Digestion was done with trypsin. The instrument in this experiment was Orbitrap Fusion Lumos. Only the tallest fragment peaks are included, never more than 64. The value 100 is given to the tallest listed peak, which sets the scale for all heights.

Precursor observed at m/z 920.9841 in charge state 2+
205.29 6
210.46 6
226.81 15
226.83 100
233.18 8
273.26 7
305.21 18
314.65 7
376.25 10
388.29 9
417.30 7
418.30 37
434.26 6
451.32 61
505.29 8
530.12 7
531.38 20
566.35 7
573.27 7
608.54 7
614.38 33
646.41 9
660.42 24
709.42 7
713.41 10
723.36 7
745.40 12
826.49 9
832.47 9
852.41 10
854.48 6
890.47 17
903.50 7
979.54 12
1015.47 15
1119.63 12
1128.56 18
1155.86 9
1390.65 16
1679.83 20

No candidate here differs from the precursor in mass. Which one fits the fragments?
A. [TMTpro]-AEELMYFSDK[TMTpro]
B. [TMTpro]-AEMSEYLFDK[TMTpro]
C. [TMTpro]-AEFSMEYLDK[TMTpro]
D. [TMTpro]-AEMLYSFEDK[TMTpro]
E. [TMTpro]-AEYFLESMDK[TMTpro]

B - [TMTpro]-AEMSEYLFDK[TMTpro]. b and y ion matches: 5 for A, 11 for B, 5 for C, 5 for D and 5 for E.

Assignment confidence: 99%
What each peak is: 305.21 = tag ion, 376.25 = b1, 451.32 = y1, 505.29 = b2, 566.35 = y2, 713.41 = y3, 723.36 = b4, 826.49 = y4, 852.41 = b5, 1015.47 = b6, 1128.56 = b7, 1390.65 = b9